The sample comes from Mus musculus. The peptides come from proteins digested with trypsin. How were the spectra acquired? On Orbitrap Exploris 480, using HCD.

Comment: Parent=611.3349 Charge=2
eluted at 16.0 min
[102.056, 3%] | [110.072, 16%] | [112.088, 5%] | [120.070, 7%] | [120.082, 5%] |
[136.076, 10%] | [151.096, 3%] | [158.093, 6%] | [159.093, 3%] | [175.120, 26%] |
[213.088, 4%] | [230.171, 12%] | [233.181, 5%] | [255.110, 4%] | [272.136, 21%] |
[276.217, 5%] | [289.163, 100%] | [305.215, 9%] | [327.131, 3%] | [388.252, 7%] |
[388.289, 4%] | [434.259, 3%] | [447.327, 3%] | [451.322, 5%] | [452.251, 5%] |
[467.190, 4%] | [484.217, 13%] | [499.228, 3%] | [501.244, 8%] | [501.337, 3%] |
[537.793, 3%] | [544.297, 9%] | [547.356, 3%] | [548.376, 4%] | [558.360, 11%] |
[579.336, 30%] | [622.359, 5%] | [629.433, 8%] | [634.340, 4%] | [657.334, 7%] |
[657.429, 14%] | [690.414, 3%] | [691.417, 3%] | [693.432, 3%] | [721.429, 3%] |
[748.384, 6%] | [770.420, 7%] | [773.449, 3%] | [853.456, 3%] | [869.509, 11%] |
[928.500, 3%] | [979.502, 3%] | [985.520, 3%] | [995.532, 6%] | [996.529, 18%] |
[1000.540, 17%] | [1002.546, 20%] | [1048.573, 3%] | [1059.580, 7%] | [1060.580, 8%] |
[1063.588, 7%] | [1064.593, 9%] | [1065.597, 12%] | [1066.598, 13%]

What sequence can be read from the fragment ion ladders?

A neutral mass of 1220.655 Da follows from the precursor at m/z 611.3349 with charge 2+.

y series, C-terminal end first, starting from the mass of water plus a proton (19.018):
y1 175.120: +156.102 = R
y2 289.163: +114.043 = N
y4 501.244: +212.081 = tentatively D + P, order unknown
y? 657.334: +156.090 = tentatively R, or G + V, order unknown
y? 770.420: +113.086 = L/I
Gap between the last y ion and the whole peptide (MH+): 451.24 = M(+15.99) with the terminal +304.21

The b ions, taken from the N-terminus, build up from a proton (1.007):
b1 452.251: +451.244 = M(+15.99) with the terminal +304.21
b3 622.359: +170.108 = tentatively A + V, or G + L/I, order unknown
b4 721.429: +99.070 = V

Given the precursor mass, the b ion at 622.359 and the y ion at 657.334 break bonds that are 57.02 apart: G

Result: [TMTpro]-M[Oxidation]LGV<212.081>NR, incomplete where a mass is shown. L is written for L/I.

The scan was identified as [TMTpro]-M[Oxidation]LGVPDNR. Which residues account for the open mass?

212.081: PD, 212.080 by calculation
Whole peptide: calculated 1220.651 Da, measured 1220.655.

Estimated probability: 0.99
Fragment assignments:
immonium R-17: 112.088
y(1)-17: 158.093
y(1): 175.120
y(2)-17: 272.136
y(2): 289.163
cleaved tag: 305.215
int(PDN): 327.131
b(1): 452.251
y(4)-17: 484.217
y(4): 501.244
b(2)-64: 501.337
b(3)-64: 558.360
p-64(2+): 579.336
b(3): 622.359
y(6): 657.334
b(4)-64: 657.429
a(4): 693.432
b(4): 721.429
y(7): 770.420
b(6)-64: 869.509